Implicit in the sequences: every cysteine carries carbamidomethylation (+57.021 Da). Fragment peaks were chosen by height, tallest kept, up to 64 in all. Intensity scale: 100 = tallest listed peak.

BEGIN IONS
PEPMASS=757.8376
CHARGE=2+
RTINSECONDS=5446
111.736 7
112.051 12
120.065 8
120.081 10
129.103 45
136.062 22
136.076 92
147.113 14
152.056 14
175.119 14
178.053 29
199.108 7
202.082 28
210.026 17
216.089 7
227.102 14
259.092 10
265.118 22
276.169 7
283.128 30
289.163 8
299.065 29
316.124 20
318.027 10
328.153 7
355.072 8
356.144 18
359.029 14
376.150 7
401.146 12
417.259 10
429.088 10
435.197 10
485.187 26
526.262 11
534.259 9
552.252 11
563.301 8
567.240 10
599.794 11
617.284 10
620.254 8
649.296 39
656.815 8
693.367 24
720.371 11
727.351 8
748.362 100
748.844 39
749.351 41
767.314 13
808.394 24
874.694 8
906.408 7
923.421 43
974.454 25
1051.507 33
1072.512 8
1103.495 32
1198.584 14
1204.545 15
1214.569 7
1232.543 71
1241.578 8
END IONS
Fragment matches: [(120.065, "y1"), (283.128, "y2"), (767.314, "y6"), (649.296, "b5"), (748.362, "b6"), (974.454, "b8"), (1103.495, "b9"), (552.252, "b9++"), (1232.543, "b10"), (265.118, "y2-H2O"), (720.371, "a6"), (1204.545, "a10"), (356.144, "int PEE"), (485.187, "int PEEE"), (120.081, "F immonium"), (136.076, "Y immonium")]
Best hit: SFREEVPEEEYT
Confidence: near certain
Molecular formula: C66H95N15O26
Calculated monoisotopic mass: 1513.6573 Da
Backbone bonds with an ion: 6 of 11
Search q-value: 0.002
Measured neutral mass: 1513.661 Da
Peptide ends: one end was not made by the enzyme

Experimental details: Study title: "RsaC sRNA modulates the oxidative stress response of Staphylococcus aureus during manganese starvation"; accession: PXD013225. Sample organism: Staphylococcus aureus. Recorded for this sample: material: cytoplasmic proteins; method: label-free nanoLC-MS/MS. Proteins were proteolysed with trypsin.